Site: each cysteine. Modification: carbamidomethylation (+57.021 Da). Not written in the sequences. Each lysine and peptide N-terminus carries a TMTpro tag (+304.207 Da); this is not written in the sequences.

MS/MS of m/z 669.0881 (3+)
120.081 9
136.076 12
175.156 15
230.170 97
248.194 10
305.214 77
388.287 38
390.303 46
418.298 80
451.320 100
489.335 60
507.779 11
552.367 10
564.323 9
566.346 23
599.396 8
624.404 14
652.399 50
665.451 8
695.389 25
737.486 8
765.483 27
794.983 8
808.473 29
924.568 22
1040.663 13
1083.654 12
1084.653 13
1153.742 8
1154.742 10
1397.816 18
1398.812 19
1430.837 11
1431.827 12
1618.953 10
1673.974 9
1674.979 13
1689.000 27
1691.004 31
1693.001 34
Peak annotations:
mz,ion
451.32,y1
418.30,b1
305.21,whole tag
489.34,b2
652.40,b3
390.30,a1
808.47,y4
765.48,b4
695.39,y3
566.35,y2
624.40,a3
136.08,imm Y
737.49,a4
599.40,b5(2+)
Top candidate: IAYIKLEDK
How sure: very strong
Also possible: none in contention
Modified residues: only the fixed ones
Elemental formula: C75[13C]21H160N14[15N]6O24
Error: -0.8 ppm
Share of listed intensity explained: 54%
Cleavages seen: 8 of 8
Organism: Rattus norvegicus
Precursor neutral mass: 2004.242 Da
Order not shown by the fragments: none

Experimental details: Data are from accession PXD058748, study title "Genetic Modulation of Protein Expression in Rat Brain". Sample organism: Rattus norvegicus. Sample details: material: whole brain. enzyme=trypsin. Tandem mass spectra were obtained on Orbitrap Fusion by means of HCD fragmentation.